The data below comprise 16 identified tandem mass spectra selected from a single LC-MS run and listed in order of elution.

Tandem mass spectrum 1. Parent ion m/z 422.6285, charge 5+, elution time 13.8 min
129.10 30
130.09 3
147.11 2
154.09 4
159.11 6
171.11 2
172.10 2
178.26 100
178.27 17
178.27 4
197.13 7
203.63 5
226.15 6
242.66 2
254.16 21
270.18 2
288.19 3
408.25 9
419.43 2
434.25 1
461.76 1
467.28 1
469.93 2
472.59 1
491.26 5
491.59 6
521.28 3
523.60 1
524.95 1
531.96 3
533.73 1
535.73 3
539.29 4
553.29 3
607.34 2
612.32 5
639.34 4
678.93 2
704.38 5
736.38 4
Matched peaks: y1 +K = 147.11 | y5 = 612.32 | y10^2 = 639.34 | y12^2 +GH = 736.38 | y12^3 = 491.26 | y14^3 +SV = 553.29 | b2 +RP = 254.16 | b5 +PTS = 539.29 | y1-18 = 129.10 | y1-17 = 130.09 | y10-64^2 = 607.34 | y12-64^2 = 704.38 | b4-18 = 434.25 | b5-18 = 521.28 | y12^3 M+1 = 491.59
Call: RPPTSVGHYKM(ox)VKHRGDK, 90%
Bonds covered: 7 of 17; Observed mass: 2108.106 Da

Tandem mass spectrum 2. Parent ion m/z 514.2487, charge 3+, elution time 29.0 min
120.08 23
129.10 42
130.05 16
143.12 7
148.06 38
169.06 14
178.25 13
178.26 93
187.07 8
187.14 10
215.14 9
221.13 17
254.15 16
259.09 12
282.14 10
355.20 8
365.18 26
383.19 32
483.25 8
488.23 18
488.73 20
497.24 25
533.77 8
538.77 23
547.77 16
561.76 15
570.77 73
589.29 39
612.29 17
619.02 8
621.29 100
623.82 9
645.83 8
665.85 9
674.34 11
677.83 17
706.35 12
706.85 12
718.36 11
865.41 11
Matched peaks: y1 +E = 148.06 | y7 = 865.41 | y8^2 +Q = 497.24 | y9^2 +F = 570.77 | y10^2 +T = 621.29 | y11^2 +L = 677.83 | y12^2 +G = 706.35 | b2 +EG = 187.07 | y1-18 = 130.05 | y2-18 = 259.09 | y8-18^2 = 488.23 | y8-17^2 = 488.73 | y9-64^2 = 538.77 | y9-18^2 = 561.76 | y10-64^2 = 589.29 | y10-18^2 = 612.29 | y11-64^2 = 645.83 | y12-64^2 = 674.34 | b2-18 = 169.06 | b3-18 = 282.14 | b4-18 = 383.19 | b11-18^2 = 623.82 | internal-LT-28 = 187.14 | internal-LT = 215.14 | imm(F) = 120.08 | y12^2 M+1 = 706.85
Call: EGLTFQM(ox)KKNAEE, 99%
Bonds covered: 7 of 12; Observed mass: 1539.724 Da

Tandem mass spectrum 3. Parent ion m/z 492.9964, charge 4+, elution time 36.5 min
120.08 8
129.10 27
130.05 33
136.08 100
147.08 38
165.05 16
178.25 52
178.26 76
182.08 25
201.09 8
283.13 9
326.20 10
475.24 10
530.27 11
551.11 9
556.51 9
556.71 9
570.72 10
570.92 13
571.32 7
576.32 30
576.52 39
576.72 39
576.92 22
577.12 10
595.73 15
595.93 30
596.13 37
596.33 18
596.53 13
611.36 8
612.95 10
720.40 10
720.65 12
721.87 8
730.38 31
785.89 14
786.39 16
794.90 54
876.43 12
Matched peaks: y1 +Q = 147.08 | b12^2 = 730.38 | b13^2 +E = 794.90 | b13^3 = 530.27 | b14^2 +Y = 876.43 | y1-17 = 130.05 | y2-17 = 201.09 | b9-18^2 = 571.32 | b12-17^2 = 721.87 | b13-18^2 = 785.89 | b13-17^2 = 786.39 | imm(F) = 120.08 | imm(Y) = 136.08
Call: EKRELVFKEDGQEYAQ, 85%
Bonds covered: 4 of 15; Observed mass: 1967.956 Da

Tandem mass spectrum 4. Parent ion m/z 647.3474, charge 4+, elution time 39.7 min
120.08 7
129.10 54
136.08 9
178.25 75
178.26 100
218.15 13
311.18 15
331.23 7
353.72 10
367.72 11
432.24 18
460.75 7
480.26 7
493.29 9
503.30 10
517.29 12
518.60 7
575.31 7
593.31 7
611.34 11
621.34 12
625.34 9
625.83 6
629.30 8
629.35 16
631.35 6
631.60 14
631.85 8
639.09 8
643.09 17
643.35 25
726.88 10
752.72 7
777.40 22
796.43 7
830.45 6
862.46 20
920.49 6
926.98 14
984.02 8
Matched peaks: y2 +KA = 218.15 | y3 +L = 331.23 | y12^2 = 726.88 | y13^2 +T = 777.40 | y13^3 = 518.60 | y15^2 +GL = 862.46 | y15^3 = 575.31 | y16^2 +E = 926.98 | b4 = 493.29 | b5 +Q = 621.34 | b5^2 = 311.18 | b6^2 +L = 367.72 | b7^2 +E = 432.24 | b8 +G = 920.49 | b8^2 = 460.75 | b9^2 +L = 517.29 | b19^3 = 752.72 | y15-64^2 = 830.45 | precursor-17^4 = 643.09 | imm(F) = 120.08 | precursor-17^4 M+1 = 643.35
Call: KLNHQLEGLTFQM(ox)KKNAEELKA, 90%
Bonds covered: 9 of 21; Observed mass: 2585.360 Da

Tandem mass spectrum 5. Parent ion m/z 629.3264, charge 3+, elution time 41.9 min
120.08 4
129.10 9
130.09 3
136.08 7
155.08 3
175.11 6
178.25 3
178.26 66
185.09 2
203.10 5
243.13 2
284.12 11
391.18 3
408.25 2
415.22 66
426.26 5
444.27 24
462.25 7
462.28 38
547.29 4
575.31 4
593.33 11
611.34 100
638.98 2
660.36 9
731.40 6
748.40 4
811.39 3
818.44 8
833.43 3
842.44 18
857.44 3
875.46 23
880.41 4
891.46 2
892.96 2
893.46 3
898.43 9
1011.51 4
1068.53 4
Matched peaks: y6 = 660.36 | y7 +A = 731.40 | y8 +S = 818.44 | y9 +G = 875.46 | y16^2 = 842.44 | y17^2 +T = 892.96 | b2 +TT = 203.10 | b4 +ST = 391.18 | b5 +R = 547.29 | b7 +TY = 811.39 | b8 +S = 898.43 | b9 +L = 1011.51 | b10 +G = 1068.53 | b14^2 = 748.40 | y9-18 = 857.44 | y16-18^2 = 833.43 | b2-18 = 185.09 | b8-18 = 880.41 | a2 = 175.11 | imm(Y) = 136.08 | y17^2 M+1 = 893.46
Call: TTSTRTYSLGSALRPSTS, 99%
Bonds covered: 11 of 17; Observed mass: 1884.957 Da

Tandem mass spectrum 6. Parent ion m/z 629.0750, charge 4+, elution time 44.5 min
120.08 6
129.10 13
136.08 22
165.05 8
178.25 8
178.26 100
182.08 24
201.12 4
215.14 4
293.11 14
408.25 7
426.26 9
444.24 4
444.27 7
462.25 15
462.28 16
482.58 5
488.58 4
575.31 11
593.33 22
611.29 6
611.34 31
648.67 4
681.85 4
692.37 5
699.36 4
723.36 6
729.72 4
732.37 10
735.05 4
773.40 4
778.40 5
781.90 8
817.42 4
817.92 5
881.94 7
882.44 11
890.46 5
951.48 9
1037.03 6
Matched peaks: y1 +Y = 182.08 | y8 = 951.48 | b11^2 = 681.85 | b12^2 +T = 732.37 | b12^3 = 488.58 | b13^2 +V = 781.90 | b14^2 +A = 817.42 | b15^2 +E = 881.94 | b18^3 +KAL = 692.37 | b19^3 +Q = 735.05 | y2-18 = 293.11 | b12-18^2 = 723.36 | a2 = 201.12 | imm(F) = 120.08 | imm(Y) = 136.08 | b14^2 M+1 = 817.92 | b15^2 M+1 = 882.44
Call: EVSRKNPKFM(ox)ETVAEKALQEY, 90%
Bonds covered: 8 of 20; Observed mass: 2512.271 Da

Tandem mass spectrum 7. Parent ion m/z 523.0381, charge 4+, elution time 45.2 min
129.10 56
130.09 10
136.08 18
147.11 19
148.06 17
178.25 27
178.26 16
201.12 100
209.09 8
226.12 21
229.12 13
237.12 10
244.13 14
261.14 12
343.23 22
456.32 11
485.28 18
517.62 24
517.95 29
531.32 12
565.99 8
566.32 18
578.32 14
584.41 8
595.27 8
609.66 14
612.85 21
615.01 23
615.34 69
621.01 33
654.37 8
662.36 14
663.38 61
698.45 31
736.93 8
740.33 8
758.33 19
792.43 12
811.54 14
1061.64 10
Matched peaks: y1 +E = 148.06 | y2 +I = 261.14 | y14^3 = 578.32 | y15^3 +Q = 621.01 | b2 +DL = 229.12 | a2 = 201.12
Call: DLQNFLKKENKNEKVIE, 90%
Bonds covered: 4 of 16; Observed mass: 2088.123 Da

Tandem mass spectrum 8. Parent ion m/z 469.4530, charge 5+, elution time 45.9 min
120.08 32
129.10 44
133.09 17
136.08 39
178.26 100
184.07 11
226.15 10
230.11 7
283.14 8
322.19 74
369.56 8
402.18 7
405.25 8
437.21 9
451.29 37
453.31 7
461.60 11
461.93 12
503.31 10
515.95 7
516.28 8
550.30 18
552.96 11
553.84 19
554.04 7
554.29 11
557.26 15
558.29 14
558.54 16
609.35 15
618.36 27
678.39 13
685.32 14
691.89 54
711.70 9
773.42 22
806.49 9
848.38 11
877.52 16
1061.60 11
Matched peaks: y2 +FR = 322.19 | y3 +D = 437.21 | y4 +L = 550.30 | y5 +K = 678.39 | y6 +K = 806.49 | y7 +A = 877.52 | y8^2 +K = 503.31 | y9^2 +T = 553.84 | y9^3 = 369.56 | y10^2 +E = 618.36 | y11^2 +F = 691.89 | y11^3 = 461.60 | y12^2 +Y = 773.42 | y12^3 = 515.95 | y17^3 = 711.70 | y10-18^2 = 609.35 | internal-PK = 226.15 | internal-PKDTD = 557.26 | internal-PKDTDQ = 685.32 | imm(F) = 120.08 | imm(Y) = 136.08 | y11^3 M+1 = 461.93 | y12^3 M+1 = 516.28
Call: LPKDTDQYFETKAKKLDFR, 99%
Bonds covered: 12 of 18; Observed mass: 2342.229 Da

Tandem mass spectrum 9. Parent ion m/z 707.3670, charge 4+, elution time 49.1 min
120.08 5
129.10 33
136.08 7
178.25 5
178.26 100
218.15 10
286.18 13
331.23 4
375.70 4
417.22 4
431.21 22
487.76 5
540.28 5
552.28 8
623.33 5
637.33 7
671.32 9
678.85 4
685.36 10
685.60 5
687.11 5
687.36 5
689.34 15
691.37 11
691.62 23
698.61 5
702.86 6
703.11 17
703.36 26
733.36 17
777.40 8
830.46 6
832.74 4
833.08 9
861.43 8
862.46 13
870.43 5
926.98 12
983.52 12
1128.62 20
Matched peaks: y2 +KA = 218.15 | y3 +L = 331.23 | y13^2 = 777.40 | y15^2 +GL = 862.46 | y16^2 +E = 926.98 | y17^2 +L = 983.52 | b6 = 733.36 | b7^2 +Q = 431.21 | b8^2 +L = 487.76 | b9^2 +E = 552.28 | b11^2 +GL = 637.33 | b21^3 = 832.74 | b22^3 +L = 870.43 | y15-64^2 = 830.46 | b12-18^2 = 678.85 | precursor-64^4 = 691.37 | precursor-18^4 = 702.86 | precursor-17^4 = 703.11 | imm(F) = 120.08 | precursor-64^4 M+1 = 691.62 | precursor-17^4 M+1 = 703.36 | b21^3 M+1 = 833.08
Call: (pyro)-QEKLNHQLEGLTFQM(ox)KKNAEELKA, 90%
Bonds covered: 7 of 23; Observed mass: 2825.439 Da

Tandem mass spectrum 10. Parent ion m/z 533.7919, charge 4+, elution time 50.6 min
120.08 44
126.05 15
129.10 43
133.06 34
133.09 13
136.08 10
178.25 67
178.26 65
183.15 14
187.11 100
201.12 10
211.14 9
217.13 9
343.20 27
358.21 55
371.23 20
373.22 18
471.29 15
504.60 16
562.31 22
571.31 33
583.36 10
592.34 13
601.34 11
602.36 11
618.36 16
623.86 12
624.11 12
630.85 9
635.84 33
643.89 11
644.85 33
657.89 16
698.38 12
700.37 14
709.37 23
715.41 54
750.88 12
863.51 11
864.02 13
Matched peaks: y1 +N = 133.06 | y3 +PI = 343.20 | y4 +K = 471.29 | y5 +F = 618.36 | y6 +P = 715.41 | y6^2 = 358.21 | b10^2 = 571.31 | b11^2 +F = 644.85 | b12^2 +E = 709.37 | y6-17 = 698.38 | b10-18^2 = 562.31 | b11-18^2 = 635.84 | b12-18^2 = 700.37 | internal-PI-28 = 183.15 | internal-PI = 211.14 | internal-PFK = 373.22 | internal-PFKPI = 583.36 | imm(F) = 120.08
Call: EGKEKKVNIDFEPFKPIN, 90%
Bonds covered: 7 of 17; Observed mass: 2131.138 Da

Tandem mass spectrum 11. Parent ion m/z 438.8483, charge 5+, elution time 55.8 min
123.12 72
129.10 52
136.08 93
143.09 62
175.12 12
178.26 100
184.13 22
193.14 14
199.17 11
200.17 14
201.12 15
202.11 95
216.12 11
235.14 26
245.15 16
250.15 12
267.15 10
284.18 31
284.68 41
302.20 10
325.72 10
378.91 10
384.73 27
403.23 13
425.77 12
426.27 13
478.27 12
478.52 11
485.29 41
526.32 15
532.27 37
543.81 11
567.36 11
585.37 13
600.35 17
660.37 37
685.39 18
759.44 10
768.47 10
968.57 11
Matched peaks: y1 +R = 175.12 | y3 +LD = 403.23 | y4 +E = 532.27 | y5 +K = 660.37 | y6 +V = 759.44 | y9^2 +VDL = 543.81 | y10^2 +I = 600.35 | a2 = 235.14 | imm(Y) = 136.08
Call: YVEKGTQGKIVDLVKELDR, 90%
Bonds covered: 7 of 18; Observed mass: 2189.205 Da

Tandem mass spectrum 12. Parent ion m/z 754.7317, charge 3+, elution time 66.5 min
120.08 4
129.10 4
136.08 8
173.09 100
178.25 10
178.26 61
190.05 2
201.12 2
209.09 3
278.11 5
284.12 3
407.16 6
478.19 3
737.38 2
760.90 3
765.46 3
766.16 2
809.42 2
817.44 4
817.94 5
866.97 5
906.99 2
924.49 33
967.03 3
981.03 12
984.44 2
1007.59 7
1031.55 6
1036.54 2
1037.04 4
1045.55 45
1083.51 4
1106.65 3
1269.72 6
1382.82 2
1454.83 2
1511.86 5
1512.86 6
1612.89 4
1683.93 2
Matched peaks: y2 +PG = 173.09 | y16 = 1683.93 | b2 +YN = 278.11 | b3 +E = 407.16 | b4 +A = 478.19 | b9 = 984.44 | b10 +V = 1083.51 | b14^2 = 760.90 | b15^2 +L = 817.44 | b16^2 +V = 866.97 | b17^2 +D = 924.49 | b18^2 +L = 981.03 | b19^2 +E = 1045.55 | y3-18 = 284.12 | b19-18^2 = 1036.54 | b19-17^2 = 1037.04 | imm(Y) = 136.08 | b15^2 M+1 = 817.94
Call: YNEATGGKYVPRAILVDLEPG, 99%
Bonds covered: 12 of 20; Observed mass: 2261.173 Da

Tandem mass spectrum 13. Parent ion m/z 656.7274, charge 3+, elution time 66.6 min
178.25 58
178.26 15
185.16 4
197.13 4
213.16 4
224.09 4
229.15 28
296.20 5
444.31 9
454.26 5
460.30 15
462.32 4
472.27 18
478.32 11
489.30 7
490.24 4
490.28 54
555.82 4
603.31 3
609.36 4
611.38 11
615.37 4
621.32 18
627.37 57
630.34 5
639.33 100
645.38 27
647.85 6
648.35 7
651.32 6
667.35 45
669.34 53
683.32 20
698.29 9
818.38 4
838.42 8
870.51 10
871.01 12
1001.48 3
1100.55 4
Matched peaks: y2 +PI = 229.15 | y6 = 627.37 | b2 +PV = 197.13 | b3 +V = 296.20 | b15^2 = 870.51 | y6-18 = 609.36 | b15^2 M+1 = 871.01
Call: PVVIKNKTWKFVEGLPI, 90%
Bonds covered: 4 of 16; Observed mass: 1967.160 Da

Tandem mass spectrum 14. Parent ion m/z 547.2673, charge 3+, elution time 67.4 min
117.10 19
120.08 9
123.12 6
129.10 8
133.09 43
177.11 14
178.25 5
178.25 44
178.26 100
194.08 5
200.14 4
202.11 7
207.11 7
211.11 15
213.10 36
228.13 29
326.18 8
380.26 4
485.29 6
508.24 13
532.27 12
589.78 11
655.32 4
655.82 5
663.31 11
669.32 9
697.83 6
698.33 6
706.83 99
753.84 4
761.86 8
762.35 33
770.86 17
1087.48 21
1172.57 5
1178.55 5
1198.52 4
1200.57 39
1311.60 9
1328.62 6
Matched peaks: y2 +HG = 213.10 | y3 +L = 326.18 | y9^2 = 532.27 | y10 +D = 1178.55 | y10^2 = 589.78 | y11^2 +F = 663.31 | y12^2 +S = 706.83 | y13^2 +Q = 770.86 | b2 +VQ = 228.13 | y6-18 = 655.32 | y12-18^2 = 697.83 | y13-18^2 = 761.86 | y13-17^2 = 762.35 | b2-17 = 211.11 | a2 = 200.14 | imm(F) = 120.08 | y12-18^2 M+1 = 698.33
Call: VQSFDFSRAFELHG, 99%
Bonds covered: 7 of 13; Observed mass: 1638.780 Da

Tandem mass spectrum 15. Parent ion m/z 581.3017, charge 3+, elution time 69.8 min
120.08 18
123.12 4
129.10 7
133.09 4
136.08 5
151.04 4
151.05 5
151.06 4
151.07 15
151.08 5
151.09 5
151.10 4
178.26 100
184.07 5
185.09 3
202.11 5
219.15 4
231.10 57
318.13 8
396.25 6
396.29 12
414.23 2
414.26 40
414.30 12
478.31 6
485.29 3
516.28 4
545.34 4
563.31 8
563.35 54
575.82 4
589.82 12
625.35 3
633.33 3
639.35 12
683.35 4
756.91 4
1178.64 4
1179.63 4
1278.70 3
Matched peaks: y2 +PD = 231.10 | y3 +S = 318.13 | b9^2 = 516.28 | b10 +F = 1178.64 | b10^2 = 589.82 | b11^2 +V = 639.35 | internal-KPST = 414.23 | imm(F) = 120.08
Call: SRKPSTFNLFVFSPD, 90%
Bonds covered: 5 of 14; Observed mass: 1740.883 Da

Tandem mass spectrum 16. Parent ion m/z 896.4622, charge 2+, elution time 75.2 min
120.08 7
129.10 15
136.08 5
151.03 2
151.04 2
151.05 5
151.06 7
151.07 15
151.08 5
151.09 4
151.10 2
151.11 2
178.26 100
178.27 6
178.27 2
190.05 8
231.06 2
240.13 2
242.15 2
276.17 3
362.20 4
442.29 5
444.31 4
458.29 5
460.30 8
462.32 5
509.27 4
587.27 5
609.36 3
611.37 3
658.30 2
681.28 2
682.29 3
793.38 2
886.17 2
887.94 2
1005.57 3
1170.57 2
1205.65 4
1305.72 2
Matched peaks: y3 +KNT = 362.20 | y4 +F = 509.27 | y9 = 1005.57 | y11 +AE = 1205.65 | b2 +DD = 231.06 | b5 +EKV = 587.27 | b6 +A = 658.30 | b11 = 1170.57 | precursor-17^2 = 887.94 | imm(F) = 120.08
Call: DDEKVAEAALQIFKNT, 90%
Bonds covered: 7 of 15; Observed mass: 1790.910 Da

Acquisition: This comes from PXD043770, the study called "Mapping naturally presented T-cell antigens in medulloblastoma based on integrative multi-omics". The sample was prepared from Homo sapiens. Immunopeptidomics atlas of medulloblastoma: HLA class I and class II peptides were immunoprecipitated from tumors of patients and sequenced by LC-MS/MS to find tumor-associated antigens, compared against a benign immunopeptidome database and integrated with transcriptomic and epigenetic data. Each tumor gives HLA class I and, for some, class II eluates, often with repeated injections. Experimental condition: material: brain tumor tissue; clinical group: medulloblastoma; extract: HLA class II immunoprecipitation (Tü39 and L243). These are peptides measured without any protease digest. MS/MS on Orbitrap Fusion Lumos, fragmentation by HCD.